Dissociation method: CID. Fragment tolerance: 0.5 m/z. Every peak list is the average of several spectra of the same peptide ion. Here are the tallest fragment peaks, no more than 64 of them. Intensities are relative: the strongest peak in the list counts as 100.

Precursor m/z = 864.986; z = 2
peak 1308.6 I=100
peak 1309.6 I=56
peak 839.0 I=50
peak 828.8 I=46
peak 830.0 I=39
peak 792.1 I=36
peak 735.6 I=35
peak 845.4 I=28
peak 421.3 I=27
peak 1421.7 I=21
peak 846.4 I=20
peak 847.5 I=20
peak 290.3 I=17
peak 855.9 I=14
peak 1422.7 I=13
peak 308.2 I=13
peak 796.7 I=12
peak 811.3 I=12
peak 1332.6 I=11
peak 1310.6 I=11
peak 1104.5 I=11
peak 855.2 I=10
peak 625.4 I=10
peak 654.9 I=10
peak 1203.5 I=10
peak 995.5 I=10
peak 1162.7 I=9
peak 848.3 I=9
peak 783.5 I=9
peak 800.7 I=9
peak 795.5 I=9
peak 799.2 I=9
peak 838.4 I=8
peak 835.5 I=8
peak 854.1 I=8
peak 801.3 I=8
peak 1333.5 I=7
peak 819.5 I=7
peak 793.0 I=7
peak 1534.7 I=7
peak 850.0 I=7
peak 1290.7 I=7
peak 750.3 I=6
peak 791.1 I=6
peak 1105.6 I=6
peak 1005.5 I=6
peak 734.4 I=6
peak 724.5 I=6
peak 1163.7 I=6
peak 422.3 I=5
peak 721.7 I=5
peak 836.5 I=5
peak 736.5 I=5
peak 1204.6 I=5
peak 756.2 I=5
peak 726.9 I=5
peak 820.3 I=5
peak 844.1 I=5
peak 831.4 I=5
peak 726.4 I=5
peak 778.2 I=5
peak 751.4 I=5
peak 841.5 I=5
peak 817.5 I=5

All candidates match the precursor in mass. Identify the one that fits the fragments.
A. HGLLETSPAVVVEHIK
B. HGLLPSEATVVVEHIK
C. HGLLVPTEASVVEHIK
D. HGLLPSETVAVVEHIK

D. Counting the matched b and y ions gives 16 for A, 17 for B, 17 for C and 19 for D.

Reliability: very high
Ions assigned: 625.4 -> y5, 724.5 -> y6, 795.5 -> y7, 995.5 -> y9, 1308.6 -> y12, 654.9 -> y12(2+), 1421.7 -> y13, 1534.7 -> y14, 796.7 -> y15(2+), 308.2 -> b3, 421.3 -> b4, 734.4 -> b7, 835.5 -> b8, 1005.5 -> b10, 1104.5 -> b11, 1203.5 -> b12, 1332.6 -> b13, 735.6 -> b14(2+), 792.1 -> b15(2+), 1290.7 -> y12-18, 817.5 -> b8-18, 855.9 -> precursor-18(2+), 422.3 -> b4 M+1, 836.5 -> b8 M+1, 1105.6 -> b11 M+1, 1204.6 -> b12 M+1, 1309.6 -> y12 M+1, 1333.5 -> b13 M+1, 1422.7 -> y13 M+1